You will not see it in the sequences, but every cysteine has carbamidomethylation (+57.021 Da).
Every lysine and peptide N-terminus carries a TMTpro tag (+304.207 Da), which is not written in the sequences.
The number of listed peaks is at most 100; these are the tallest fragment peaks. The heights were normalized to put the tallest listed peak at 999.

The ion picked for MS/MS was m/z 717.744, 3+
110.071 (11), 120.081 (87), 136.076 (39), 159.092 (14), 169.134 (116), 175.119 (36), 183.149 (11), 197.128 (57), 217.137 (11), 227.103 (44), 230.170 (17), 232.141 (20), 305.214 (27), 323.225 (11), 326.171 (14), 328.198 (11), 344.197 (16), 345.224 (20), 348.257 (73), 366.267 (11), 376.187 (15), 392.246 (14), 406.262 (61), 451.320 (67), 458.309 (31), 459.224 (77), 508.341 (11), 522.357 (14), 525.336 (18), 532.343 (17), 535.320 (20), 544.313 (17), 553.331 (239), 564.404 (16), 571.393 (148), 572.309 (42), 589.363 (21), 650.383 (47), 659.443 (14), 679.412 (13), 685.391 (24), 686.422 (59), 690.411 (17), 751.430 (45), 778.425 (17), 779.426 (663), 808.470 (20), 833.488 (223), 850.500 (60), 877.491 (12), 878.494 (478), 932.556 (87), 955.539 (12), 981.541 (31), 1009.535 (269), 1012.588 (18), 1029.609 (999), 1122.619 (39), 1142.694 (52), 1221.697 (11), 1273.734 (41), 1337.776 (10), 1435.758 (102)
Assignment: TFPEVMIPVFDILLGR (prob. 0.99)
Modifications: only the fixed ones
Elemental formula: C96[13C]7H164N20[15N]2O25S
Explained intensity: 88%
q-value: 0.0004
Source protein: Ubiquitin conjugation factor E4 A (Ube4a, Q6P7A2)
Protein positions: 264-279
Observed mass: 2150.210 Da
Fragment assignments: 175.119 -> y1 | 232.141 -> y2 | 345.224 -> y3 | 458.309 -> y4 | 571.393 -> y5 | 686.422 -> y6 | 833.488 -> y7 | 932.556 -> y8 | 1029.609 -> y9 | 1142.694 -> y10 | 1273.734 -> y11 | 751.430 -> y13^2+ | 406.262 -> b1 | 553.331 -> b2 | 650.383 -> b3 | 779.426 -> b4 | 878.494 -> b5 | 1009.535 -> b6 | 1122.619 -> b7 | 328.198 -> y3-17 | 1012.588 -> y9-17 | 535.320 -> b2-18 | 525.336 -> a2 | 850.500 -> a5 | 981.541 -> a6 | 169.134 -> int. PV-28 | 197.128 -> int. PV | 227.103 -> int. PE | 326.171 -> int. PEV | 344.197 -> int. PVF | 376.187 -> int. FDI | 459.224 -> int. PVFD | 572.309 -> int. PVFDI | 685.391 -> int. PVFDIL | 120.081 -> imm(F) | 305.214 -> whole tag

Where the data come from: Organism(s): Rattus norvegicus. Conditions of this sample: material: hippocampus; time: young adult (8 weeks old at start); tmt mix: ethanol gavage and water gavage rats; fraction: 1. Protease for the digest: trypsin. The measurements were made on Q Exactive HF.